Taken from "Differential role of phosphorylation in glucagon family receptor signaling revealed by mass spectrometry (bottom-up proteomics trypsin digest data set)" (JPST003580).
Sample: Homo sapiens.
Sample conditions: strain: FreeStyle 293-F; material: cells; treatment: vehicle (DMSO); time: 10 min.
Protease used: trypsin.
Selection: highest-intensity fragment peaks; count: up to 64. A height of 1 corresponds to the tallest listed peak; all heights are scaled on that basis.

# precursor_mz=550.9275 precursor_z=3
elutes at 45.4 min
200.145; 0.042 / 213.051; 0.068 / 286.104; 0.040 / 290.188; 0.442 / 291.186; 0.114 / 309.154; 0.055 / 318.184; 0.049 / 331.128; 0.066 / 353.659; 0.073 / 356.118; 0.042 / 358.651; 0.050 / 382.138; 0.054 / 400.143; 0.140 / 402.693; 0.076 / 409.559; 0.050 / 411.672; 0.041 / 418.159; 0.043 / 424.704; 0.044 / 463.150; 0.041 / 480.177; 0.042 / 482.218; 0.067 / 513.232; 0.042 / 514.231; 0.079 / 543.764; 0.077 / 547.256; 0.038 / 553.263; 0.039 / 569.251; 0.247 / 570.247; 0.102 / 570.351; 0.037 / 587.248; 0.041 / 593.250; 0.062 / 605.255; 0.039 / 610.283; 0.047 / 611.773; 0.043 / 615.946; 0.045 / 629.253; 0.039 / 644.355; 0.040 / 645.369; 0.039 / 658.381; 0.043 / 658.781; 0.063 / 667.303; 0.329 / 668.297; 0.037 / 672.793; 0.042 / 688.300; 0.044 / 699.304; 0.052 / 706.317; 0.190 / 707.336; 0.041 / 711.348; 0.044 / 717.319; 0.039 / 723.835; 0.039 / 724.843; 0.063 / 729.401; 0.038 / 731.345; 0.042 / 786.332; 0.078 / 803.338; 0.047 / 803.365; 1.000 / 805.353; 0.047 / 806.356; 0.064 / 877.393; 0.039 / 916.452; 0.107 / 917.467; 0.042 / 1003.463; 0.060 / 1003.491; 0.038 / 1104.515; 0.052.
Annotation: 290.188: a2, 318.184: b2, 331.128: int(NDT), 353.659: y5^2+, 418.159: int(NDTS), 482.218: y3, 543.764: y9-H2O^2+, 547.256: b4, 569.251: y4, 610.283: y10^2+, 629.253: int(PHSC(cam)F), 658.781: y11-NH3^2+, 667.303: y11^2+, 688.300: y5-H2O, 706.317: y5, 717.319: b6-H2O, 723.835: y12^2+, 786.332: y6-NH3, 803.365: y6, 916.452: y7, 1003.491: y8, 1104.515: y9
Call: (cam)-FLNDTSLPHSC(cam)FR - 80%
Precursor neutral mass: 1649.761 Da